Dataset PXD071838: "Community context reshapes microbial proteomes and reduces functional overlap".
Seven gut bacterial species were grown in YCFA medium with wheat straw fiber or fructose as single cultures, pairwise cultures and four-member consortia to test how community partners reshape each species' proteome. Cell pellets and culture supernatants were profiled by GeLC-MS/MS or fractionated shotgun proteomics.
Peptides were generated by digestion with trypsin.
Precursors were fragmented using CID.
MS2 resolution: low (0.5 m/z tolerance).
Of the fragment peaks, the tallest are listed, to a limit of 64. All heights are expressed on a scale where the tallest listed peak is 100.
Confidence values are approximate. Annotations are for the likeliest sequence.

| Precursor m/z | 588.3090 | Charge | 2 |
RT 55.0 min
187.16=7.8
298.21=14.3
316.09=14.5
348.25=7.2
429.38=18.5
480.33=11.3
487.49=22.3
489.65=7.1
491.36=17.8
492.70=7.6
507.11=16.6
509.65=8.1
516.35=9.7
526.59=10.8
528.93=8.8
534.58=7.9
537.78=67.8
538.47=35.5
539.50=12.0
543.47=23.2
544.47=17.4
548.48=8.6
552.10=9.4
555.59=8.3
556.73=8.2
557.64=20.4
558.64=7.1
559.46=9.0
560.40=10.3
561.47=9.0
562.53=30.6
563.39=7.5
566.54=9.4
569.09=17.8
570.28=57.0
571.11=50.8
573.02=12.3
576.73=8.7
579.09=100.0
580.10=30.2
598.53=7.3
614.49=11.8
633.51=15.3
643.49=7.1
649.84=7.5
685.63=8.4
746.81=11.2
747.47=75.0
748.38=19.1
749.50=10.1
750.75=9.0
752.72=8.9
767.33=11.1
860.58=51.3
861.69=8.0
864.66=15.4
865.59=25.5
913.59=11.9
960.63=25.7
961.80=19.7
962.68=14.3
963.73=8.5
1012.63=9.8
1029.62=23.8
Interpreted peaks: 298.21 = b3-H2O, 429.38 = b4, 487.49 = y9++, 491.36 = y4, 543.47 = b5, 562.53 = y5, 563.39 = y5 iso1, 579.09 = precursor-H2O++, 614.49 = b6, 633.51 = y6, 747.47 = y7, 748.38 = y7 iso1, 860.58 = y8, 861.69 = y8 iso1, 913.59 = b9-NH3, 1012.63 = b10-NH3, 1029.62 = b10
Rank 1: DSLLNAANMVK [99%]
Elemental formula: C49H86N14O17S
Theoretical neutral mass: 1174.6016 Da
Protein's organism: Butyrivibrio fibrisolvens
Precursor neutral mass: 1174.603 Da